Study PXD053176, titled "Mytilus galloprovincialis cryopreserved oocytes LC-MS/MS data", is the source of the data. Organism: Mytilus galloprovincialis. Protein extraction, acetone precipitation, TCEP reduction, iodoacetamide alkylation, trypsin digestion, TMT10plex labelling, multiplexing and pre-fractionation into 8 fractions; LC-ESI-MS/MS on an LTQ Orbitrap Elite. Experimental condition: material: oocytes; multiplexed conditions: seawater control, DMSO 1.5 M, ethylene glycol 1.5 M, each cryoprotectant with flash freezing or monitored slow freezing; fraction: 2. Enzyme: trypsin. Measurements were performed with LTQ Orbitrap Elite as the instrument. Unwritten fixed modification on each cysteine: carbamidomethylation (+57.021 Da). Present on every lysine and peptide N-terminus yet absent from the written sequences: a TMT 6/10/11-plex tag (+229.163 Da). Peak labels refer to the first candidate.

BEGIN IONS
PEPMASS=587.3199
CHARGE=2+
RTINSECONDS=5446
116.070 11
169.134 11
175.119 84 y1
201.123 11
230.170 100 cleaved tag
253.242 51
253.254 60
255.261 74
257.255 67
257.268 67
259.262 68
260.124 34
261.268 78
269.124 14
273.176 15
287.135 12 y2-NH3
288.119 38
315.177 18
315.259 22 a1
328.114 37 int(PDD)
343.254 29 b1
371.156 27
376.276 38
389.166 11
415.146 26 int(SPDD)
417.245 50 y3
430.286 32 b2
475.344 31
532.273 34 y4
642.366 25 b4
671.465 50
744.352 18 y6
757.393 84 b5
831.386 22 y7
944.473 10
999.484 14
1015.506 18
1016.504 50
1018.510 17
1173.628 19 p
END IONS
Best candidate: LSPDDIER - very high, 99%
Modifications: only the fixed ones | Chemical formula: C47[13C]4H85N12[15N]O18 | Monoisotopic mass: 1172.6240 Da | Error: +1.1 ppm | Explained intensity: 40% | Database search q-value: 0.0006